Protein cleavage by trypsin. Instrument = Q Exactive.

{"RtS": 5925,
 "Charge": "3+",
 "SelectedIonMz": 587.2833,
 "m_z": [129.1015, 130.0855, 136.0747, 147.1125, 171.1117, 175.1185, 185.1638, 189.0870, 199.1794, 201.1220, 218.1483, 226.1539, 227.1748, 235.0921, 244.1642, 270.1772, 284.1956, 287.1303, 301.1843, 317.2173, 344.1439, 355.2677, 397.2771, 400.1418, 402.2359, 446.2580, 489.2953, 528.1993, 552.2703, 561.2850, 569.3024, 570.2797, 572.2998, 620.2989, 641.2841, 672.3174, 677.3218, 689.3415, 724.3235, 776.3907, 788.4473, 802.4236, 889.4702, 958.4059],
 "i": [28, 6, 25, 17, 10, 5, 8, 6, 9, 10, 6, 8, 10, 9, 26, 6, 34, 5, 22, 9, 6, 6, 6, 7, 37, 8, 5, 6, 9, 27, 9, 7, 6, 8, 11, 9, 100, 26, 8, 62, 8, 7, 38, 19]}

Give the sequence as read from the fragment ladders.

A neutral mass of 1758.828 Da follows from the precursor at m/z 587.2833 with charge 3+.

We read the y series from the C-terminus, starting from water plus a proton (19.018):
y1 147.1125: +128.0947 = K
y2 218.1483: +71.0358 = A
y3 317.2173: +99.0690 = V
y4 446.2580: +129.0407 = E
y5 561.2850: +115.0270 = D
y6 689.3415: +128.0565 = Q
y7 802.4236: +113.0821 = L/I
How far from the last y ion to MH+? 957.41 = residues not identified by this step

b ladder (N-terminus first), start = proton (1.007):
b 400.1418: +399.1345 = residues not identified by this step
b 528.1993: +128.0575 = Q
b 641.2841: +113.0848 = L/I
b 958.4059: +317.1218 = a gap that may be M + W (this step gives no order)

Reading, N- to C-terminus: [399.1345]QL[317.1218]LQDEVAK (unresolved stretches are given as masses). L = Leu or Ile.

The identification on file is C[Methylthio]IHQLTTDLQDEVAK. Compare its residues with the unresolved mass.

C[Methylthio]IH accounts for the 399.1345 gap (calc. 399.140).
TTD accounts for the 317.1218 gap (calc. 317.122).
Its calculated mass is 1758.828 Da, and the precursor gives 1758.828.

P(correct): 0.99
Peak annotations: y1 at 147.11, y2 at 218.15, y3 at 317.22, y4 at 446.26, y5 at 561.29, y6 at 689.34, y7 at 802.42, b3 at 400.14, b4 at 528.20, b5 at 641.28, b8 at 958.41, y1-H2O at 129.10, y1-NH3 at 130.09, y2-NH3 at 201.12, y6-NH3 at 672.32, b6-H2O at 724.32, a2 at 235.09, int(DEV) at 344.14